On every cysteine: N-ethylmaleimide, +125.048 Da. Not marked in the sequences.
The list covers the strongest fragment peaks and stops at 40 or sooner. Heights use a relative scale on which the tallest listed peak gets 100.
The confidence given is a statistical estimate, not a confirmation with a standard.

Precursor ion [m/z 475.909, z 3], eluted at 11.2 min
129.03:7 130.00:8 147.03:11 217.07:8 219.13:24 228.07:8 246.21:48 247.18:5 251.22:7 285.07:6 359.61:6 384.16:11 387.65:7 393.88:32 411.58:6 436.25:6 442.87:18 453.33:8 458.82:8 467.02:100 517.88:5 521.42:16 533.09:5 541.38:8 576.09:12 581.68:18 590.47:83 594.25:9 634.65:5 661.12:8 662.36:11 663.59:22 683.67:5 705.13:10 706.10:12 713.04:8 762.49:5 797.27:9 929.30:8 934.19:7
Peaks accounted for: 147.03 y1 +K, 246.21 y2 +V, 576.09 y5 +NTD, 929.30 y8 +SEH, 590.47 y10++ +HL, 393.88 y10+++, 663.59 y11++ +F, 442.87 y11+++, 384.16 b3 +VFH, 533.09 b9++, 129.03 y1-H2O, 130.00 y1-NH3, 228.07 y2-H2O, 219.13 a2
Shortlist:
1) VFHLSEHNTDVK (prob. 99%)
Modified residues: none
Monoisotopic mass: 1424.7048 Da
Share of listed intensity explained: 50%
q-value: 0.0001
Precursor neutral mass: 1424.705 Da
Residues whose order the peaks leave open: S5-H7, N8-T9

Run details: Protein digestion was performed with trypsin. Tandem mass spectra were obtained on Orbitrap Fusion Lumos by means of HCD fragmentation. The fragment scans are low resolution (about ±0.5 m/z).